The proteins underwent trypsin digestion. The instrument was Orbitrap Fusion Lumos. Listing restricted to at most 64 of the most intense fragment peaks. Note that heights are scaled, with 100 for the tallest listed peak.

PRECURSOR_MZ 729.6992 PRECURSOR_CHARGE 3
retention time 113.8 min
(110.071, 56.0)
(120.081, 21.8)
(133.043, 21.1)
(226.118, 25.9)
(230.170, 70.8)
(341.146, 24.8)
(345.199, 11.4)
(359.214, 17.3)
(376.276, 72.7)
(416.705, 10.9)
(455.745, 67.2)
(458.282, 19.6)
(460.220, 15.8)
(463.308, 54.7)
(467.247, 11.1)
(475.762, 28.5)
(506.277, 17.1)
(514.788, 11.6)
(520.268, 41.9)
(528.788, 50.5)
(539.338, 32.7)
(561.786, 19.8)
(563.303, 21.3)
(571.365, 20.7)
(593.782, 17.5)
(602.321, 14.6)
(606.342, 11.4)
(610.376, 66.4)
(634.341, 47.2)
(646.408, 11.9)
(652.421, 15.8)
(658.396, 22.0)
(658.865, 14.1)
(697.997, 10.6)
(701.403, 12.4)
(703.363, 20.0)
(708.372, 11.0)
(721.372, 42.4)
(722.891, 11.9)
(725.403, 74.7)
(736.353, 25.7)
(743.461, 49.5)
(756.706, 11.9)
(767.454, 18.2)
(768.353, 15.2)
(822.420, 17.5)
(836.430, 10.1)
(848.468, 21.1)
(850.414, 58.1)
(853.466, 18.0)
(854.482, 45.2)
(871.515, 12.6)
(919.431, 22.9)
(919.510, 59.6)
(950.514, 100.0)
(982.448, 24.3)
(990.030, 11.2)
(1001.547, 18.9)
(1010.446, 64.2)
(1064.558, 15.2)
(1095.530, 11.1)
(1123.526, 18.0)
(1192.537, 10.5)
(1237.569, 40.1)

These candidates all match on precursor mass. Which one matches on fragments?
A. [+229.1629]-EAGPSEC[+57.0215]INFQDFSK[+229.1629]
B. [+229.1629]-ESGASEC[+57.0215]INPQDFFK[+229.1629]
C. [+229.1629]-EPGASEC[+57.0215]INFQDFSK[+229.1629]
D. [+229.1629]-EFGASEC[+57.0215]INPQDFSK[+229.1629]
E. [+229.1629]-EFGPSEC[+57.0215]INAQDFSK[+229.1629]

D.

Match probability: 0.99
Peak annotations:
mz,ion
950.51,y6
725.40,y4
376.28,y1
230.17,whole tag
610.38,y3
1010.45,b7
850.41,b6
463.31,y2
634.34,b4
721.37,b5
1237.57,b9
475.76,y6^2+
226.12,internal PQ
341.15,internal PQD
982.45,a7
120.08,immonium F
563.30,b3
133.04,immonium C(cam)
703.36,b5-H2O
853.47,y5
1123.53,b8
822.42,a6
359.21,b1
506.28,b2
1064.56,y7
606.34,a4
1095.53,a8
467.25,y6-NH3^2+
708.37,y4-NH3
836.43,y5-NH3